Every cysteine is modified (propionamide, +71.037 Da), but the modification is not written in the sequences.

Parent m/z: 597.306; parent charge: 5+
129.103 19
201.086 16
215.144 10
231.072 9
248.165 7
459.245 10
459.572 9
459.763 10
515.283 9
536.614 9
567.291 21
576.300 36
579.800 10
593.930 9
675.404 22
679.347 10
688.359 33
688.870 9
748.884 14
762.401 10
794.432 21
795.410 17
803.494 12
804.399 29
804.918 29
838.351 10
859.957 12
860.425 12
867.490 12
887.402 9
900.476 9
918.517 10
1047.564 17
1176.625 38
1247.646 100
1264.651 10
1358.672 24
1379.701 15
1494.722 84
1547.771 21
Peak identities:
  248.165 y2+ +TK
  675.404 y6+
  803.494 y7+ +K
  918.517 y8+ +D
  459.763 y8++
  1047.564 y9+ +E
  1176.625 y10+ +E
  1247.646 y11+ +A
  688.359 y12++ +Q
  459.245 y12+++
  576.300 b10++
  1264.651 b11+ +L
  1379.701 b12+ +D
  1494.722 b13+ +D
  804.399 b14++ +L
  536.614 b14+++
  129.103 y1-H2O+
  515.283 y9-H2O++
  579.800 y10-H2O++
  1358.672 y12-NH3+
  679.347 y12-H2O++
  567.291 b10-H2O++
  795.410 b14-H2O++
  201.086 int. AE
Ranked matches:
1. KALQESHQQTLDDLQAEEDKVNTLTK (probable)
Elemental formula: C125H208N36O48 | Calculated mass: 2981.4942 Da | Explained intensity: 74% | Cleavages seen: 12 of 25 | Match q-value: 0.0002

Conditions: The sample comes from Dicentrarchus labrax. Conditions of this sample: run type: pooled QC. Peptides were produced with trypsin as the protease. MS used: TripleTOF 5600.